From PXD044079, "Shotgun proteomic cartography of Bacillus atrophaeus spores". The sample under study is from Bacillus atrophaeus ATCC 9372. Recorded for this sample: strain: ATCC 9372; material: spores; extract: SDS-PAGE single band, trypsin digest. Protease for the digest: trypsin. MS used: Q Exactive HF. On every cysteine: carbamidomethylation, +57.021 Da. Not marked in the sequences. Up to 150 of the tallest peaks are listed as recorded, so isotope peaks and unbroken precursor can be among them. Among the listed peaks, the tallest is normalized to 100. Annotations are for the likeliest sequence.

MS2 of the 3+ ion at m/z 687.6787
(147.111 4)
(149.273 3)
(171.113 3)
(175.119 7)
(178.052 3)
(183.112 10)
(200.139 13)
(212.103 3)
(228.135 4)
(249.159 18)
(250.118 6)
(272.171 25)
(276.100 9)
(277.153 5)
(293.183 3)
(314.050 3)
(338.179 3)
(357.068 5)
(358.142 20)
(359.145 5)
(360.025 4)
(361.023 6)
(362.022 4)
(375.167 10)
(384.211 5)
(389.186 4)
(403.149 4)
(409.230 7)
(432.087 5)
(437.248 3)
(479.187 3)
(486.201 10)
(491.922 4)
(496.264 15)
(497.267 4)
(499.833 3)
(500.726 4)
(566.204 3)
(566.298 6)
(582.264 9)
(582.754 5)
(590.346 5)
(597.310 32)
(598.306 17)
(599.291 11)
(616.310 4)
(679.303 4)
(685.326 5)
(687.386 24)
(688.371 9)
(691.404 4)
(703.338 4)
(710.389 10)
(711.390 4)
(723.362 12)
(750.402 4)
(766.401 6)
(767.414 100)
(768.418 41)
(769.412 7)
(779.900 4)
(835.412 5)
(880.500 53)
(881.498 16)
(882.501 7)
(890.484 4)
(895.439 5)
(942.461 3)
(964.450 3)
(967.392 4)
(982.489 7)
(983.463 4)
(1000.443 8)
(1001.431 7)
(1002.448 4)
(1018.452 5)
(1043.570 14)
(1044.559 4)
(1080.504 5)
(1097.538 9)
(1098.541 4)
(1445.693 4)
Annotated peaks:
- 175.119: y1
- 272.171: y2
- 409.230: y3
- 496.264: y4
- 597.310: y5
- 710.389: y6
- 767.414: y7
- 384.211: y7++
- 880.500: y8
- 1043.570: y9
- 1445.693: y13
- 723.362: y13++
- 779.900: y14++
- 228.135: b2
- 375.167: b3
- 616.310: b5
- 703.338: b6
- 1018.452: b9
- 895.439: b16++
- 750.402: y7-NH3
- 835.412: y15-NH3++
- 358.142: b3-NH3
- 486.201: b4-NH3
- 599.291: b5-NH3
- 685.326: b6-H2O
- 1000.443: b9-H2O
- 1001.431: b9-NH3
- 200.139: a2
- 171.113: int(LG)
- 249.159: int(YL-CO)
- 276.100: int(M(+15.99)Q)
- 277.153: int(YL)
- 389.186: int(M(+15.99)QL)
- 479.187: int(SNNY)
- 359.145: b3-NH3 isotope
- 497.267: y4 isotope
- 711.390: y6 isotope
- 768.418: y7 isotope
- 881.498: y8 isotope
- 882.501: y8 2nd isotope
Best hit: QVM(+15.99)QLSSNNYLGLTSHPR
Est. probability: 0.99
Chemical formula: C87H141N27O29S | Calculated mass: 2060.0109 Da | Precursor mass error: +1.6 ppm | Share of listed intensity explained: 69% | Bonds covered: 14 of 17 | Species: Bacillus atrophaeus | Measured neutral mass: 2060.014 Da